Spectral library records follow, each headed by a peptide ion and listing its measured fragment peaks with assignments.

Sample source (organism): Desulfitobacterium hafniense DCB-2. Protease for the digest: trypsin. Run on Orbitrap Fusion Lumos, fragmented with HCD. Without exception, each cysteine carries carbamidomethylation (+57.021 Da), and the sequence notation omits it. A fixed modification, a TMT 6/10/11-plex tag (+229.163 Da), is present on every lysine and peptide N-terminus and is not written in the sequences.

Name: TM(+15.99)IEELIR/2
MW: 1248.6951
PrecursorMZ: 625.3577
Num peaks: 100
102.055 4 E immonium
110.072 4
116.071 2
120.081 4
136.076 9
156.114 2
158.093 5 y1-NH3
169.134 2
171.113 1
173.150 3
175.120 30 y1
175.157 1
176.160 2
178.254 12
183.113 1
186.154 1
188.160 2
197.129 2
199.181 3
229.168 3
230.171 28 cleaved tag
241.083 2
243.135 2
247.198 5
248.645 2
255.146 3
259.094 3
271.178 7 y2-NH3
287.192 1
288.204 3 y2
303.224 10 a1
326.172 2
329.239 2
331.219 6 b1
343.256 3
354.167 1
372.178 3
376.278 7
384.263 2 y3-NH3
386.262 2
401.289 9 y3
414.257 5 b2-CH4SO
414.294 3
433.299 3
455.215 2
455.300 1
457.300 2
473.331 9
478.255 2 b2
485.263 1
487.309 2
496.281 2
507.259 4
513.363 2
527.342 7 b3-CH4SO
530.332 8 y4
565.327 5
570.384 4
571.345 3
584.344 10
591.340 3 b3
591.371 2
593.358 100 parent-CH4SO(2+)
597.403 2
604.391 1
614.409 2
616.352 4 parent-H2O(2+)
617.845 5
620.343 3
628.389 1
656.384 14 b4-CH4SO
659.375 3 y5
697.403 1
720.382 3 b4
727.400 2
744.443 5
757.432 5
772.459 4 y6
784.421 2
785.427 27 b5-CH4SO
798.438 1
799.435 2
829.480 23
849.426 8 b5
855.496 9 y7-CH4SO
870.516 3
880.501 1
898.511 15 b6-CH4SO
913.505 3
956.543 8
962.510 3 b6
987.561 1
1010.555 2
1013.569 2
1027.581 17
1028.581 21
1030.591 17
1031.589 19
1094.581 2
1095.581 3
Confidence in the match: 99%

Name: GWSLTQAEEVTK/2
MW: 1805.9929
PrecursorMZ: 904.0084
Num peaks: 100
100.444 2
159.092 6 W immonium
173.129 3 int(SL-CO)
173.150 4
175.157 4
176.160 8
178.248 6
178.255 18
186.153 6
188.160 10
200.103 2 int(QA)
201.087 3 int(AE)
201.124 4 int(SL)
230.114 7 int(TQ)
230.171 100 cleaved tag
230.178 6
242.114 2
259.093 3 int(EE)
259.197 9 a1
287.193 44 b1
301.152 4 int(TQA)
312.120 2 int(AEE-H2O)
313.244 2
317.204 2
319.199 3
329.147 3 int(QAE)
330.130 6 int(AEE)
376.277 43 y1
378.718 3
412.221 2
430.195 4 int(TQAE)
433.299 2
445.278 43 a2
458.190 2 int(QAEE)
459.315 2 y2-H2O
473.273 45 b2
477.326 51 y2
487.270 3
516.317 3
530.295 4
532.311 26 a3
542.294 8 b3-H2O
559.238 2
560.305 68 b3
576.395 30 y3
627.386 5
645.395 29 a4
655.379 8 b4-H2O
673.390 47 b4
687.427 6 y4-H2O
705.438 27 y4
730.411 9
730.450 3
741.344 2
746.443 14 a5
756.427 14 b5-H2O
773.450 2
774.438 39 b5
791.464 12
816.468 5 y5-H2O
830.474 2
834.480 25 y5
856.489 3
858.469 5
874.502 14
881.998 5
884.486 13 b6-H2O
895.002 11 parent-H2O(2+)
945.539 7 a7
955.518 2 b7-H2O
973.534 34 b7
1015.569 4 y7-H2O
1016.550 11 y7-NH3
1033.576 16 y7
1074.581 10 a8
1084.568 3 b8-H2O
1090.594 4
1102.577 43 b8
1116.613 4 y8-H2O
1134.625 32 y8
1203.626 13 a9
1213.608 5 b9-H2O
1229.694 2 y9-H2O
1231.620 53 b9
1247.709 10 y9
1302.691 5 a10
1312.682 2 b10-H2O
1330.687 19 b10
1334.741 15 y10
1387.719 2
1413.724 3 b11-H2O
1431.738 5 b11
1449.746 4
1520.819 4 y11
1577.841 8
1631.860 5
1634.865 3
1648.882 15
1649.876 19
1651.890 13
Confidence in the match: 99%

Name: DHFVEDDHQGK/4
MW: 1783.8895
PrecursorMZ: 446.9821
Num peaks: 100
101.071 3 Q immonium
103.055 1
110.072 57 H immonium
120.081 83 F immonium
120.085 1
120.086 1
155.094 3
156.078 1
164.119 2
169.062 2
175.157 2
190.062 2
201.124 4 int(VE-CO)
207.089 2
217.154 2 y2(2+)
218.630 4
219.150 9 int(FV-CO)
225.099 7 int(DH-CO)
227.067 2
227.636 42
229.120 3 int(VE)
230.171 16 cleaved tag
230.178 2
232.628 2 b2-H2O(2+)
235.084 2
236.068 4
241.633 14 b2(2+)
247.145 2 int(FV)
247.198 2
249.100 2
253.095 10 int(DH)
266.126 4 int(HQ)
272.178 7
272.670 1 y3-NH3(2+)
273.214 7
301.171 5
315.168 11 b3(2+)
332.195 12
340.127 2
342.095 2 int(EDD-H2O)
344.147 1 int(VED)
345.200 56 b1
349.714 8 y4(2+)
350.112 3
350.705 3
360.106 1 int(EDD)
364.703 3 b4(2+)
368.122 3 int(DDH)
376.279 14 y1
381.154 2 int(DHQ)
387.206 1
389.709 2
398.715 3 y5-NH3(2+)
407.227 2 y5(2+)
429.225 2 b5(2+)
433.149 3
433.301 73 y2
438.270 2
451.160 8
454.265 30 a2
456.229 2 y6-NH3(2+)
461.144 1
464.249 8 b2-H2O
464.741 3 y6(2+)
469.171 5
478.171 1
479.155 5
481.257 2
482.260 100 b2
486.739 3 b6(2+)
496.182 4 int(DDHQ)
497.166 4 int(EDDH)
511.253 1
511.745 4
514.192 3
520.258 5 y7-H2O(2+)
529.263 4 y7(2+)
543.350 3 y3-H2O
544.252 3 b7(2+)
544.334 20 y3-NH3
561.360 33 y3
568.240 5
569.792 1 y8-H2O(2+)
570.286 3 y8-NH3(2+)
578.798 4 y8(2+)
596.235 3
601.334 8 a3
607.215 2
613.262 2
625.225 2
629.329 18 b3
663.383 1
698.420 3 y4
724.294 1
728.399 4 b4
743.304 1
857.442 1 b5
928.475 1 y6
972.470 2 b6
1087.497 5 b7
Confidence in the match: 99%

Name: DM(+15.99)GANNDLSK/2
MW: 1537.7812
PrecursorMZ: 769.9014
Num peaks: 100
155.126 1
173.150 4
176.160 1
176.167 1
178.254 5
186.153 3
188.160 2
230.171 36 cleaved tag
230.178 2
247.197 1
248.182 2
273.213 10
299.193 3
316.220 1
317.203 22 a1
330.271 1
344.121 1 int(NND)
345.199 22 b1
376.277 15 y1
400.242 3
428.237 4 b2-CH4SO
445.301 1 y2-H2O
457.263 1
463.310 17 y2
471.278 1
485.258 7 b3-CH4SO
492.235 2 b2
517.321 4
528.300 5
556.295 6 b4-CH4SO
573.322 2
576.394 27 y3
592.298 2 a4
616.328 1
620.294 1 b4
642.343 1
670.339 7 b5-CH4SO
674.397 1 y4-NH3
687.367 2
691.422 5 y4
701.890 3
702.384 8
720.384 1
728.896 4
729.389 12
730.372 1
737.902 100 parent-CH4SO(2+)
745.433 2
756.386 1
760.896 2 parent-H2O(2+)
762.388 4
784.382 5 b6-CH4SO
788.438 1 y5-NH3
805.465 6 y5
827.423 1
845.399 1
848.381 1 b6
881.397 1
882.384 4
899.409 33 b7-CH4SO
902.481 2 y6-NH3
919.508 7 y6
948.388 1
963.408 6 b7
972.474 1
975.488 1
984.499 2
987.535 1
988.528 2
990.545 5 y7
1012.493 7 b8-CH4SO
1030.537 1 y8-NH3
1044.555 2
1047.567 14 y8
1059.566 1
1071.537 1
1073.548 3
1081.516 1
1082.501 2
1099.526 5 b9-CH4SO
1100.516 1
1102.572 1
1104.589 1
1113.579 2
1117.536 5
1130.605 14 y9-CH4SO
1173.611 3
1228.607 3
1245.633 8
1284.645 2
1289.650 1
1298.663 1
1299.647 5
1301.663 3
1302.655 8
1316.671 19
1319.678 22
1366.648 1
1380.669 2
1383.675 2
Confidence in the match: 99%